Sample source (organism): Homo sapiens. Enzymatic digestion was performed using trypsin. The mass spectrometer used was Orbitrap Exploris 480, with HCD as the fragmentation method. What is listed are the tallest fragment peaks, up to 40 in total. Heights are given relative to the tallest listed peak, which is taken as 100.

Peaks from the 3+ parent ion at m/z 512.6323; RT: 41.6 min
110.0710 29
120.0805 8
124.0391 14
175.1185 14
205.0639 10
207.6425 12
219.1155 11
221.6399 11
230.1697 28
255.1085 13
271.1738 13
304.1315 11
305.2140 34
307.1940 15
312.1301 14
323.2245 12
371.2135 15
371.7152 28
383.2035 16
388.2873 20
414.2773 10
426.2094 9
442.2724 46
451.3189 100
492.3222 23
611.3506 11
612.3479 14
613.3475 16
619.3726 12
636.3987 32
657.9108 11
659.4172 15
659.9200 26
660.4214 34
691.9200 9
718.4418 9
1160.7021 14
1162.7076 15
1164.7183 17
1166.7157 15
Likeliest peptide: [TMTpro]-HVAEAIC[Carbamidomethyl]K[TMTpro] (secure)
Molecular formula: C55[13C]14H116N14[15N]4O18S | Matched intensity: 35% | Cleavages seen: 5 of 7 | Protein: Apolipoprotein B-100 (APOB, P04114) | Location: 255-262 | Species: Homo sapiens | Order not fixed by the main ion series: A3-E4, A5-I6
What each peak is: immonium H 110.07; b1++ 221.64; b2++ 271.17; cleaved tag 305.21; b4++ 371.21; a1 414.28; b1 442.27; y1 451.32; y2 611.35